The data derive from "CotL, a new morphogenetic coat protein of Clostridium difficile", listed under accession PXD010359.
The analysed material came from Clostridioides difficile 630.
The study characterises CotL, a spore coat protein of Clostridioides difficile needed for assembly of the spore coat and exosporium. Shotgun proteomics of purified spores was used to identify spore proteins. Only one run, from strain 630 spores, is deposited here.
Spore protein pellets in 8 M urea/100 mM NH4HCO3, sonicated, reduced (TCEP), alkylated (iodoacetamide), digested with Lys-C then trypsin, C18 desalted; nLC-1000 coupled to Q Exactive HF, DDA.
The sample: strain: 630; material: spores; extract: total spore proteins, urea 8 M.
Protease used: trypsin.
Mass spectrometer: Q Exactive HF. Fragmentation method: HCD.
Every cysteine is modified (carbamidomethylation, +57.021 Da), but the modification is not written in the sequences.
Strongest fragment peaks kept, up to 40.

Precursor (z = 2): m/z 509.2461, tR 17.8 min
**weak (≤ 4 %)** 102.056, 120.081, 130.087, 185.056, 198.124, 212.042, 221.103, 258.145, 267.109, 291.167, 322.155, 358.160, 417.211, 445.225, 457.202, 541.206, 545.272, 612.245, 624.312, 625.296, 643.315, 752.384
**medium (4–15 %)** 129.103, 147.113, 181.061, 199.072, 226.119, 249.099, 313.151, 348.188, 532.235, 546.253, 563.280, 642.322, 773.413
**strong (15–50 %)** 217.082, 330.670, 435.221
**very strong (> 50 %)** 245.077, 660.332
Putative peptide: DEIPQSGSGK
Chance of being right: 99%
Molecular formula: C41H68N12O18
Theoretical neutral mass: 1016.4775 Da
Error: +0.2 ppm
Explained intensity: 87%
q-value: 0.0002
Species: Clostridioides difficile
Residues whose order the peaks leave open: D1-E2, S8-G9
What each peak is:
immonium E: 102.056
y1-H2O: 129.103
y1-NH3: 130.087
y1: 147.113
int(PQ-CO): 198.124
a2: 217.082
int(PQ): 226.119
b2: 245.077
y3: 291.167
int(PQS): 313.151
y7-NH3^2: 322.155
y7^2: 330.670
y4: 348.188
b3: 358.160
y5-H2O: 417.211
y5: 435.221
int(PQSGS): 457.202
y6-H2O: 545.272
y6-NH3: 546.253
y6: 563.280
y7-H2O: 642.322
y7: 660.332
y8: 773.413